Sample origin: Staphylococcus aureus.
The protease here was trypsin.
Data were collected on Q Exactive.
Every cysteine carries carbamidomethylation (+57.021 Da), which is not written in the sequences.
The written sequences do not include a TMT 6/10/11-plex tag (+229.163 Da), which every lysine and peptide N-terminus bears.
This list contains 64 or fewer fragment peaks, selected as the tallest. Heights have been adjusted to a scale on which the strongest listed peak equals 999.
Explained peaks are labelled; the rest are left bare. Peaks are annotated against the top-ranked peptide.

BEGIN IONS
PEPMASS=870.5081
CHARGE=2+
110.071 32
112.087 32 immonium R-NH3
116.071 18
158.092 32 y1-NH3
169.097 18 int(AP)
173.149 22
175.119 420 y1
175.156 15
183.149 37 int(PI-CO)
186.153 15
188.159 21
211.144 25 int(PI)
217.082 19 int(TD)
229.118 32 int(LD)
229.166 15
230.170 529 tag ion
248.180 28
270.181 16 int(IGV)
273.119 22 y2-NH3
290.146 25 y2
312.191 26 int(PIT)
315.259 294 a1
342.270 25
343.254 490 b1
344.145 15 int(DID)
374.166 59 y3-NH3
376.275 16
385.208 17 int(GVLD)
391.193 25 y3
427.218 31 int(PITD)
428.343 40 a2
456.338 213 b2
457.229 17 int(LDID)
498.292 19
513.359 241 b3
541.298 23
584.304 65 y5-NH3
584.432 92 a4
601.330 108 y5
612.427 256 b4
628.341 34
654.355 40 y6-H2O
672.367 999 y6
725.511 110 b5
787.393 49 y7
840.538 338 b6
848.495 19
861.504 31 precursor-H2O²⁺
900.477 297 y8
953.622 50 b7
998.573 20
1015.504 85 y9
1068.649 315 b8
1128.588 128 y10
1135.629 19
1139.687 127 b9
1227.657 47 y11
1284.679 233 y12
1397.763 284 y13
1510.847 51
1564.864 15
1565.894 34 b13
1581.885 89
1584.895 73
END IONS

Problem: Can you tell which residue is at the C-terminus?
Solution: Arginine, symbol R.

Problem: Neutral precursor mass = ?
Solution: Using (m/z − 1.00728) × 2, the mass is 1739.002 Da.

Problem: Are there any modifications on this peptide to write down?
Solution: No, none.

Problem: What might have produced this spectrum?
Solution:
- IIGVLDIDAPITDR (0.99)

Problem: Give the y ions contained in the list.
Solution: y1, y2, y3, y5, y6, y7, y8, y9, y10, y11, y12 and y13.

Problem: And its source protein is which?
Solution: GAF domain-containing protein (ytsP, A0A0U1MMX1), residues 120 to 133 (shared; other genes: 5).